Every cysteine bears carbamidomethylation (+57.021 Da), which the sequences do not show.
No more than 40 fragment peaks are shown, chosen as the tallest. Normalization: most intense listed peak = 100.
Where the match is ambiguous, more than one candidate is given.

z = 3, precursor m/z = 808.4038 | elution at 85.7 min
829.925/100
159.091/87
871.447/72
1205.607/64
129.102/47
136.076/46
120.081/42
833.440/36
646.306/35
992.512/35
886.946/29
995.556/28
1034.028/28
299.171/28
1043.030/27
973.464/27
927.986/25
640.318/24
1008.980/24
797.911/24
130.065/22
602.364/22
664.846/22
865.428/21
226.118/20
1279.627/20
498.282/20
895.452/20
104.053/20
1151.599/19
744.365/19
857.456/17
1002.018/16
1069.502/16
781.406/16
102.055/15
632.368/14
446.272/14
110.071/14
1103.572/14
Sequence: AAAAGGVTTVVDMPLNCYPTTVSK
Conf.: 60%
Annotation: 104.05 immonium M; 129.10 y(1)-18; 136.08 immonium Y; 632.37 y(6); 640.32 y(11)^2; 781.41 b(10)-18; 1069.50 y(9); 1279.63 y(11)

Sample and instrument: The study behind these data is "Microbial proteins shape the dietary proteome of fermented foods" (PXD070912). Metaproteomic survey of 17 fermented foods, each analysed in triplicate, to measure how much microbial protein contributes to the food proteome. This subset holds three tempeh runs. Sample conditions: material: tempeh; extract: SDS lysate, S-Trap tryptic peptides. Digest: trypsin. Instrument and fragmentation method: Orbitrap Exploris 480, HCD.